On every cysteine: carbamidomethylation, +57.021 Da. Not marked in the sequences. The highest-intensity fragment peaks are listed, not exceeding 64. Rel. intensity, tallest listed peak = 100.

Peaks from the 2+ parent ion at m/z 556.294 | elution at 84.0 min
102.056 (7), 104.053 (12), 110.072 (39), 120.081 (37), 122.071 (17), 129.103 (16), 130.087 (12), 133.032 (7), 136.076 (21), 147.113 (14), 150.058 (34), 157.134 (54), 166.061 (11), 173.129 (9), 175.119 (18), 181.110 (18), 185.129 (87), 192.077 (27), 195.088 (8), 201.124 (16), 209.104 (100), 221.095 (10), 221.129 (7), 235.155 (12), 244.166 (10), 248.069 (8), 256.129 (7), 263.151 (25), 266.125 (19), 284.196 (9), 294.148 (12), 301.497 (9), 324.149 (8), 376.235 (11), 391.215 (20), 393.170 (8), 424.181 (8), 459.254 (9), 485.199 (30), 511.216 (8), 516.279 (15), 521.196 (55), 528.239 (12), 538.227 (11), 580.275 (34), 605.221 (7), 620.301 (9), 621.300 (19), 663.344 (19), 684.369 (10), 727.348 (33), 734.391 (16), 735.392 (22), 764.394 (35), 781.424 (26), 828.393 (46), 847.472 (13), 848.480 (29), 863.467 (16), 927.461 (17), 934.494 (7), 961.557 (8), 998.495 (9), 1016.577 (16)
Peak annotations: 104.053 -> imm. M | 120.081 -> imm. F | 129.103 -> y1-H2O | 130.087 -> y1-NH3 | 147.113 -> y1 | 157.134 -> a2 | 185.129 -> b2 | 284.196 -> b3 | 294.148 -> y2 | 459.254 -> y4-CH4SO | 516.279 -> y5-CH4SO | 580.275 -> y5 | 663.344 -> y6-CH4SO | 727.348 -> y6 | 764.394 -> y7-CH4SO | 828.393 -> y7 | 863.467 -> y8-CH4SO | 927.461 -> y8 | 934.494 -> y9-CH4SO | 998.495 -> y9
Candidates, best first:
1) LAVTFGTQM[Oxidation]K - 99%
Modifications: oxidation on M9; Matched intensity: 39%; Backbone bonds with an ion: 7 of 9; Observed mass: 1110.573 Da; Order not fixed by the main ion series: G6-Q8

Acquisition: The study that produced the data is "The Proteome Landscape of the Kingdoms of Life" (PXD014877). Experimental condition: organism: Gallus gallus; fraction: high-pH fraction 7. Digestion enzyme: trypsin. Acquisition details: instrument Q Exactive, fragmentation HCD.